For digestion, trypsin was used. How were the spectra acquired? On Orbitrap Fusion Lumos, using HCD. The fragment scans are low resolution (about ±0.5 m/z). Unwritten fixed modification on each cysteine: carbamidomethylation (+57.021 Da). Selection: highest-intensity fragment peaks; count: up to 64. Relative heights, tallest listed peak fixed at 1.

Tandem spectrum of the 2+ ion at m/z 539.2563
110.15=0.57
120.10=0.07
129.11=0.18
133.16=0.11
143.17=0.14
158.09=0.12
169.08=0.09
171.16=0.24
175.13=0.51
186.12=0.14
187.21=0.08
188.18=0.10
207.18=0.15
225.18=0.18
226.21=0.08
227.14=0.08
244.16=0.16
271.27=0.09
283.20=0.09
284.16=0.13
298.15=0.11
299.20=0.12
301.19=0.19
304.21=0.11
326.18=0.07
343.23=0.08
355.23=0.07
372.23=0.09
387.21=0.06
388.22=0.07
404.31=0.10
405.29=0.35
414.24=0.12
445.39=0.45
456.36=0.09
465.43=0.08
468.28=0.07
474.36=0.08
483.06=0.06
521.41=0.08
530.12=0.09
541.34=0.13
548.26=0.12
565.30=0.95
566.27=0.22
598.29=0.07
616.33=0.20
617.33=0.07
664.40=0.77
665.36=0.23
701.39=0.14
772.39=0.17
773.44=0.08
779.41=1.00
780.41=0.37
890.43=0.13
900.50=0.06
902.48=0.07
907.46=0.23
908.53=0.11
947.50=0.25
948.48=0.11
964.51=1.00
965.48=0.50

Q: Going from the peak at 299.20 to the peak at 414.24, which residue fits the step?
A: Peak-to-peak difference 115.04; matches aspartate (D), residue mass 115.03.

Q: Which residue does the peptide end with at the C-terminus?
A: Arginine (R)

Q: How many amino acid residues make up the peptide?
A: A total of 9 residues.

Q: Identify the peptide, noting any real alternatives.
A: LGQDVCTER
P(correct): 99%

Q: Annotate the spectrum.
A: a2 = 143.17, b2 = 171.16, y1 = 175.13, a3 = 271.27, y4++ = 283.20, b3 = 299.20, y2 = 304.21, y3-H2O = 387.21, y3-NH3 = 388.22, y3 = 405.29, b4 = 414.24, y7-H2O++ = 445.39, y8++ = 483.06, y4-NH3 = 548.26, y4 = 565.30, y4 isotope = 566.27, y5 = 664.40, y5 isotope = 665.36, y6 = 779.41, y6 isotope = 780.41, y7-NH3 = 890.43, y7 = 907.46, y7 isotope = 908.53, y8 = 964.51, y8 isotope = 965.48

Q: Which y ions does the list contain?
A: y1, y2, y3, y4, y5, y6, y7 and y8.

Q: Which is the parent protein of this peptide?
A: Nodulin-like domain-containing protein (Tb07.2F2.90, Q57VL5), residues 519 to 527 (shared; other genes: 3).